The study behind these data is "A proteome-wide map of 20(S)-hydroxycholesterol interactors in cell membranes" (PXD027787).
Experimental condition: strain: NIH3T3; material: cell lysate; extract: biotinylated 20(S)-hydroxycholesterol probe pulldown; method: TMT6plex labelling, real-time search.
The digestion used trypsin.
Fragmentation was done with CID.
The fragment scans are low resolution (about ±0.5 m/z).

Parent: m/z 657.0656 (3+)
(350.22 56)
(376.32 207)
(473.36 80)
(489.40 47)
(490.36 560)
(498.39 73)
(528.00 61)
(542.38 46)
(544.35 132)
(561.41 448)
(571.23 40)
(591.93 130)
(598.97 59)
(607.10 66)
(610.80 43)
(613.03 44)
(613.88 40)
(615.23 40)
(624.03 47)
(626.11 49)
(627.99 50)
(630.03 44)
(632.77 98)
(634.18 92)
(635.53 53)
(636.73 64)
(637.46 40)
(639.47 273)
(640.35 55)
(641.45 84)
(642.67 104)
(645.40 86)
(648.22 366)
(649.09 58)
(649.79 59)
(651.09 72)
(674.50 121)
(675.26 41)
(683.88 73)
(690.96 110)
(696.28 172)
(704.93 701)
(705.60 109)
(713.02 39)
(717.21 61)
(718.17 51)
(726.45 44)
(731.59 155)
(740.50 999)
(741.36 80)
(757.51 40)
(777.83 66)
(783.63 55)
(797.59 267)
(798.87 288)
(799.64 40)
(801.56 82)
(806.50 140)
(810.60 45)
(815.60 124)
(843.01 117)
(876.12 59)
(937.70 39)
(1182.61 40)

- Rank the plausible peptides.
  {"VHLPNGSPIPAVLLANK(tmt)": "near certain"}

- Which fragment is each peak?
  y1+ = 376.32; y2+ = 490.36; y4+ = 674.50; y8++ = 528.00; y10++ = 632.77; y14++ = 810.60; b3+ = 350.22; b11++ = 542.38; b12+ = 1182.61; b12++ = 591.93; b13++ = 648.22; b15++ = 740.50; b16++ = 797.59; y2-NH3+ = 473.36; y14-H2O++ = 801.56; b13-H2O++ = 639.47; b15-H2O++ = 731.59; b5-NH3+ or y3-NH3+ = 544.35; y3+ or b5+ = 561.41; b14++ or y12++ = 704.93

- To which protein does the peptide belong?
  Ras-related protein Rab-32 (Rab32, Q9CZE3), residues 126 to 142.

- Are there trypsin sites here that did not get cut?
  None.

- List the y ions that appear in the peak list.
  y1, y2, y4, y8, y10 and y14.

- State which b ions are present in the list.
  b3, b11, b12, b13, b15 and b16.